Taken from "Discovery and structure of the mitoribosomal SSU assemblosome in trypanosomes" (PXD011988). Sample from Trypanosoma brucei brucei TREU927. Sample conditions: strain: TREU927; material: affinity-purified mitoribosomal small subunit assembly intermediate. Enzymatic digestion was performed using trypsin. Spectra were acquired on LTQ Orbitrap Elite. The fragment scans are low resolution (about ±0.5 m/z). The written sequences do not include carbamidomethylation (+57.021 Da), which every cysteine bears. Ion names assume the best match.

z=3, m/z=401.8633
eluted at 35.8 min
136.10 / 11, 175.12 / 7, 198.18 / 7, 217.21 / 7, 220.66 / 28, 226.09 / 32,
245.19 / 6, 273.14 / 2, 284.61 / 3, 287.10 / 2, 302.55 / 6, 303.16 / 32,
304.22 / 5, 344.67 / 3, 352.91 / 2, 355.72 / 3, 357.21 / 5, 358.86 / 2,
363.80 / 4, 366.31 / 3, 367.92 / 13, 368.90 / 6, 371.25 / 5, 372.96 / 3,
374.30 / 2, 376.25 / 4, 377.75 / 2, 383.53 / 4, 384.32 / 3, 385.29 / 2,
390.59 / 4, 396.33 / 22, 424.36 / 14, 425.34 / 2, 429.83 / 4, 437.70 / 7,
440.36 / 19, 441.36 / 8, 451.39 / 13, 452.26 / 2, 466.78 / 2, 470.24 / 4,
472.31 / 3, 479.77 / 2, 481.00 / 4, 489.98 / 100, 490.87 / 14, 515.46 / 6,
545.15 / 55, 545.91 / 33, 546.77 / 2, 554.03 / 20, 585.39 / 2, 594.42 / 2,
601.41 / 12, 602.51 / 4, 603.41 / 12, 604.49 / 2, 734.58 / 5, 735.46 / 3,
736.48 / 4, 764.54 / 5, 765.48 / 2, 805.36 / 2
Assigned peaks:
* 175.12 = y1
* 303.16 = y3
* 440.36 = y4
* 220.66 = y4^2
* 603.41 = y5
* 367.92 = y6^2
* 424.36 = y7^2
* 489.98 = y8^2
* 554.03 = y9^2
* 226.09 = b2
* 357.21 = b3
* 470.24 = b4
* 601.41 = b5
* 764.54 = b6
* 451.39 = b7^2
* 479.77 = b8^2
* 515.46 = b9^2
* 198.18 = a2
* 396.33 = prec-H2O^3
* 136.10 = immonium Y
* 602.51 = b5 13C
* 604.49 = y5 13C
* 765.48 = b6 13C
Top candidate: PQMLMYHGAR [99%]
Modified residues: none
Precursor error: -0.7 ppm
Intensity explained: 61%
Bonds covered: 9 of 9
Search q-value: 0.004
From protein: AB hydrolase-1 domain-containing protein (Tb07.15M23.630, Q57Y49)
Location: 61-70
Protein's organism: Trypanosoma brucei